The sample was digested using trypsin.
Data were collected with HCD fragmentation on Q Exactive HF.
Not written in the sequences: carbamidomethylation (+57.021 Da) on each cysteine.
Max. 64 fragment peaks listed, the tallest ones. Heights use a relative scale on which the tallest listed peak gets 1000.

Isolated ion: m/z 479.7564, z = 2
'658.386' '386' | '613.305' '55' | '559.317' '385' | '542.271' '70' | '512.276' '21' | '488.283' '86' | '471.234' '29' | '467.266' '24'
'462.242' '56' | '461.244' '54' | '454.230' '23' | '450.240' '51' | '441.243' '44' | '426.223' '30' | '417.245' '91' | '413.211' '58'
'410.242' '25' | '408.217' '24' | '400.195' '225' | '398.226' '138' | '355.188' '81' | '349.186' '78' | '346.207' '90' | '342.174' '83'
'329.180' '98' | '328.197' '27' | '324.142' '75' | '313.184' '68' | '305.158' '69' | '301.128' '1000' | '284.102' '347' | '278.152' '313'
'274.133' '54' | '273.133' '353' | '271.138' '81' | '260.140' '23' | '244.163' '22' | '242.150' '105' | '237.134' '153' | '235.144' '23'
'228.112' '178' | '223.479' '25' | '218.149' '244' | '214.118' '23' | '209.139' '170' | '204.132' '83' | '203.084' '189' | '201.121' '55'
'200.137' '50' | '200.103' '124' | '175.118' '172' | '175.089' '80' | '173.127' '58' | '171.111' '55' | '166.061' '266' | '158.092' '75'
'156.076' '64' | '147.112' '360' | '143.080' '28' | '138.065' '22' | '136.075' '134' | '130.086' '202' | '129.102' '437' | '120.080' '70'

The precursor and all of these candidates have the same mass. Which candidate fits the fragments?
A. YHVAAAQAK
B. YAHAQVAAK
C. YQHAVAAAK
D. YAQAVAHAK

Choice A (YHVAAAQAK).

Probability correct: 0.99
Fragment ions:
129.10  y1-H2O
130.09  y1-NH3
136.08  Y immonium
143.08  int(AA)
147.11  y1
171.11  int(VA)
200.10  int(AQ)
200.14  y2-H2O
201.12  y2-NH3
209.14  int(HV-CO)
214.12  int(AAA)
218.15  y2
237.13  int(HV)
242.15  int(VAA)
271.14  int(AAQ)
273.13  a2
301.13  b2
313.18  int(VAAA)
328.20  y3-H2O
329.18  y3-NH3
342.17  int(AAAQ)
346.21  y3
398.23  y8²⁺
400.20  b3
417.25  y4
471.23  b4
488.28  y5
542.27  b5
559.32  y6
613.31  b6
658.39  y7